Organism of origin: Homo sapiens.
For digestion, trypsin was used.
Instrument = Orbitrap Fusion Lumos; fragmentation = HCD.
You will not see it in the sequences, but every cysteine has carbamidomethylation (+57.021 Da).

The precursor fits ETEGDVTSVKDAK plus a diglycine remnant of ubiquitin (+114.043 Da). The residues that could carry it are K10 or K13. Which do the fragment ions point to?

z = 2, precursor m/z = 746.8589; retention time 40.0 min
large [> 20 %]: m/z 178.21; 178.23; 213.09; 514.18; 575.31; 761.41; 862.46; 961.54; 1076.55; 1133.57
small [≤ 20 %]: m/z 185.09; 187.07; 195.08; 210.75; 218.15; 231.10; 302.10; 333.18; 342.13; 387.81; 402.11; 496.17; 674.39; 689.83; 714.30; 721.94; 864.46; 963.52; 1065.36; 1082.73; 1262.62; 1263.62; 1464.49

Modification site K10, peptide ETEGDVTSVK[GG]DAK. Looking at y2 at 218.15 and y3 at 333.18, the match is with K10, not with K13.

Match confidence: very strong
Labelled peaks: 187.07 [int. EG], 213.09 [b2-H2O], 218.15 [y2], 231.10 [b2], 302.10 [int. EGD], 333.18 [y3], 342.13 [b3-H2O], 514.18 [b5-H2O], 575.31 [y4], 714.30 [b7-H2O], 761.41 [y6], 862.46 [y7], 961.54 [y8], 1076.55 [y9], 1133.57 [y10], 1262.62 [y11], 1263.62 [y11 iso1]